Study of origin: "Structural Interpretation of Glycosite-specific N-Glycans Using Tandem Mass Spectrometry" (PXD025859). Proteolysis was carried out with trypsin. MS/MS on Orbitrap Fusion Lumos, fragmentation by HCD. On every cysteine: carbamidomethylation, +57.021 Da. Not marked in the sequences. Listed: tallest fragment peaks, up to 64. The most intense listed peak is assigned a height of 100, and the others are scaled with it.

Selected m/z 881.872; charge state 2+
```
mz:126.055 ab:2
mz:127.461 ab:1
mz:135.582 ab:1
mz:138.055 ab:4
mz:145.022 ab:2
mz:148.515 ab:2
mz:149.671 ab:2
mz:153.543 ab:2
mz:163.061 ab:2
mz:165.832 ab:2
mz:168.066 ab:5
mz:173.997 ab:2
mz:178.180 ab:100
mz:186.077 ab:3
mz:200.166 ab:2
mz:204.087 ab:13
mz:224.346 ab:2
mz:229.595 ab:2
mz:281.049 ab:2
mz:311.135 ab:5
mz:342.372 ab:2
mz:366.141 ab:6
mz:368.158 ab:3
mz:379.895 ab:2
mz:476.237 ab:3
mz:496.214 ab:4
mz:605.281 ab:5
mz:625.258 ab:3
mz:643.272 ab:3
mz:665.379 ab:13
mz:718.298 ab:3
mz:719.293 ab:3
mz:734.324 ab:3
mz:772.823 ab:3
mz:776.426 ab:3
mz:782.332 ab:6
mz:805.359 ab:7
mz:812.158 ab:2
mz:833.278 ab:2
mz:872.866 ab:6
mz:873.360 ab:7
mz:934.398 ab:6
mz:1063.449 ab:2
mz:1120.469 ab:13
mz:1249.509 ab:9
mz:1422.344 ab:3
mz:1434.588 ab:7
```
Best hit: EAQGQEGEEAEEGE(me)EK (0.45); alternatively EAQGQEGEEAEEGEE(me)K (0.45)
From protein: Neurofilament heavy polypeptide (Nefh, P19246); Residues: 475-490; Precursor neutral mass: 1761.729 Da
Ions assigned (best match): 311.135 (b3-H2O), 368.158 (b4-H2O), 476.237 (y4), 496.214 (b5-H2O), 605.281 (y5), 625.258 (y11++), 643.272 (b6), 734.324 (y6), 772.823 (y14-H2O++), 805.359 (y7), 872.866 (p-H2O++), 873.360 (p-NH3++), 934.398 (y8), 1063.449 (y9), 1120.469 (y10), 1249.509 (y11), 1434.588 (y13)